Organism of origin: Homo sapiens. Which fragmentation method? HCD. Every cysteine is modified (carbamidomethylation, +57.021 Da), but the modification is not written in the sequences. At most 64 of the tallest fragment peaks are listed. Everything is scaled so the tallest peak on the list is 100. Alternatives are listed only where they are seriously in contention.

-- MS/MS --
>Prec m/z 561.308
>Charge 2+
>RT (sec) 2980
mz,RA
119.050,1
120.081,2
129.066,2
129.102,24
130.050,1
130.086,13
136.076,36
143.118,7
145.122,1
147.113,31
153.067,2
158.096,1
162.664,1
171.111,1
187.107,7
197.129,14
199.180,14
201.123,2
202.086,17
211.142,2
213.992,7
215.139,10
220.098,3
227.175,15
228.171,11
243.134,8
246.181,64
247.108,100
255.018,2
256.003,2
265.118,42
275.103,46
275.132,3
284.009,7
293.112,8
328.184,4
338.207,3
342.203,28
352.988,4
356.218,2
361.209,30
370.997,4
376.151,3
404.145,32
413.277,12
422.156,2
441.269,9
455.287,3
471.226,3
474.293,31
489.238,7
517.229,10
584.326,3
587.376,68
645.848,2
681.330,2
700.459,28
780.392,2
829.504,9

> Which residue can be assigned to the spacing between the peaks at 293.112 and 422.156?
The gap amounts to 129.044; the matching residue is glutamine (Q) with deamidation at residue mass 129.043.

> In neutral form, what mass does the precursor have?
M = (m/z − 1.00728) × 2 = 1120.601 Da.

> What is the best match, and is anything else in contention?
EYQ[Deamidated]ILLDVK, secure, 99%

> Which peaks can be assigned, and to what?
129.10 y1-H2O; 130.09 y1-NH3; 136.08 imm. Y; 147.11 y1; 199.18 int. IL-CO; 215.14 int. Q[Deamidated]I-CO; 227.18 int. IL; 228.17 y2-H2O; 243.13 int. Q[Deamidated]I; 246.18 y2; 265.12 a2; 275.10 b2-H2O; 293.11 b2; 328.18 int. LDV; 342.20 int. LLD; 356.22 int. Q[Deamidated]IL; 361.21 y3; 404.15 b3-H2O; 422.16 b3; 441.27 int. LLDV; 455.29 int. ILLD; 474.29 y4; 517.23 b4-H2O; 587.38 y5; 700.46 y6; 829.50 y7

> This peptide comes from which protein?
Keratin, type I cytoskeletal 16 (KRT16, P08779), residues 399 to 407.

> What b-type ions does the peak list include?
b2 and b3.

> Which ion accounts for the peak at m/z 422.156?
m/z 422.156, ion b3, the first 3 residues (EYQ), charge 1+.